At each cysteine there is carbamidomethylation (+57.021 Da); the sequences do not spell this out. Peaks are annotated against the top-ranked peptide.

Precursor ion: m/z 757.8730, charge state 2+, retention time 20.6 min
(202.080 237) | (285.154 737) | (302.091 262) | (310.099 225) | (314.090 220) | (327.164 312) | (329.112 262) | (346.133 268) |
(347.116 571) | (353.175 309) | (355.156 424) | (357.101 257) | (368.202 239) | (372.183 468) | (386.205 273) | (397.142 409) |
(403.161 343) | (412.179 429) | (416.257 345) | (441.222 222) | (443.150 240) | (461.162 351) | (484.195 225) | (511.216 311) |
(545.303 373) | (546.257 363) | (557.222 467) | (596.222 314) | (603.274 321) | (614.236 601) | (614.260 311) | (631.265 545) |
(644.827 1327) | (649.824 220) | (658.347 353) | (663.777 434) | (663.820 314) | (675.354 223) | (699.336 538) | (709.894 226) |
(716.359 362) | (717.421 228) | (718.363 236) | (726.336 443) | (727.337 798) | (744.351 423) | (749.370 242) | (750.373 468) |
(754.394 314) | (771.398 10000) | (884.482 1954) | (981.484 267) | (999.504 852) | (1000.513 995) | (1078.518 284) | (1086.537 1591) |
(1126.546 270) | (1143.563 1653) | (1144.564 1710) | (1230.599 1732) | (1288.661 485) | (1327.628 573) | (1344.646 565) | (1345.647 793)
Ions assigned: [(202.08, "internal NS"), (285.15, "b3"), (346.13, "internal NSGS"), (347.12, "internal SGSD"), (355.16, "b4-NH3"), (372.18, "b4"), (412.18, "b5-NH3"), (416.26, "y3"), (545.30, "y4"), (603.27, "a7"), (614.24, "b7-NH3"), (631.27, "b7"), (663.82, "y12-H2O++"), (716.36, "a8"), (726.34, "b8-H2O"), (744.35, "b8"), (749.37, "prec-NH3++"), (771.40, "y6"), (884.48, "y7"), (981.48, "y8-H2O"), (999.50, "y8"), (1000.51, "y8 iso1"), (1086.54, "y9"), (1126.55, "y10-NH3"), (1143.56, "y10"), (1144.56, "y10 iso1"), (1230.60, "y11"), (1327.63, "y12-NH3"), (1344.65, "y12"), (1345.65, "y12 iso1")]
Leading candidate: GINSGSDLPEEQLR, probability 99%
PTMs: none | Calculated mass: 1513.7372 Da | Error: -3.8 ppm | Matched intensity: 71% | Bond coverage: 9 of 13 | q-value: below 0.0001 | Protein match: Cytohesin-4 (Cyth4, Q80YW0) | Position in protein: 219-232 | Taxon: Mus musculus

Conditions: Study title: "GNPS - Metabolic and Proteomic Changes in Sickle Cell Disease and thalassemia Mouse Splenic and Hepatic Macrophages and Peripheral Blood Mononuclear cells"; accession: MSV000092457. Organism of origin: Mus musculus. The study asks how macrophage metabolism and proteome are reprogrammed in two mouse models of beta-globin disorders: Berkeley sickle cell mice (Berk-ss) and beta-thalassemia mice (Hbbth3/+). Both are compared with background C57BL6/J mice. Spleen macrophages, liver macrophages and peripheral blood mononuclear cells were profiled by metabolomics and proteomics. Digestion: trypsin. Recorded on timsTOF Pro 2.